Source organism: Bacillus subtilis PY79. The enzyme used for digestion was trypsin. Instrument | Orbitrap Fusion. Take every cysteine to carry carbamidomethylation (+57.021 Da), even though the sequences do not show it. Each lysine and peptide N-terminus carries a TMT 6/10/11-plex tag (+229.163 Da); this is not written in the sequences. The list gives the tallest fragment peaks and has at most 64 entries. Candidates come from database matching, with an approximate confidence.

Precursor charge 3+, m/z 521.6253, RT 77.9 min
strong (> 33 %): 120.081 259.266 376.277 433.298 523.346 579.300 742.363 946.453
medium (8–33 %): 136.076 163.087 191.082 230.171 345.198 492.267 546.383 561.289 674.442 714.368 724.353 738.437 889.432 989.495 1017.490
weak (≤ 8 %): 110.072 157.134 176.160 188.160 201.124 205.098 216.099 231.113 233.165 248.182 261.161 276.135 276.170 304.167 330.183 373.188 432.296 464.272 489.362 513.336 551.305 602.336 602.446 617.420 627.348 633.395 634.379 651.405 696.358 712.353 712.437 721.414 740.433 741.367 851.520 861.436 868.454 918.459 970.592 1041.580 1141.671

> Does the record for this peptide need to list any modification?
The answer is no.

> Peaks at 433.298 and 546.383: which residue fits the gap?
With a residue mass of 113.084, leucine or isoleucine (L/I) matches the gap of 113.085.

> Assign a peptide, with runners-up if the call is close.
DFSYFGALGK (very strong, 99%)

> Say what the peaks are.
433.30 [y2]; 742.36 [b4]; 946.45 [b6]; 120.08 [imm. F]; 579.30 [b3]; 376.28 [y1]; 546.38 [y3]; 714.37 [a4]; 230.17 [cleaved tag]; 1017.49 [b7]; 674.44 [y5]; 889.43 [b5]; 724.35 [b4-H2O]; 561.29 [b3-H2O]; 136.08 [imm. Y]; 989.50 [a7]; 492.27 [b2]; 345.20 [b1]; 861.44 [a5]; 551.31 [a3]; 617.42 [y4]; 205.10 [int FG]; 918.46 [a6]; 464.27 [a2]; 276.14 [int FGA]

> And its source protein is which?
Redox-sensing transcriptional repressor Rex (rex, O05521), residues 53 to 62.

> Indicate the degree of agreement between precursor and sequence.
Computed m/z 521.6255, giving -0.4 ppm error.

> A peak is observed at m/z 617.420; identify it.
Ion: y4. m/z: 617.420. Corresponds to the last 4 residues (ALGK), charge 1+.

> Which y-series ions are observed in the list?
y1, y2, y3, y4 and y5.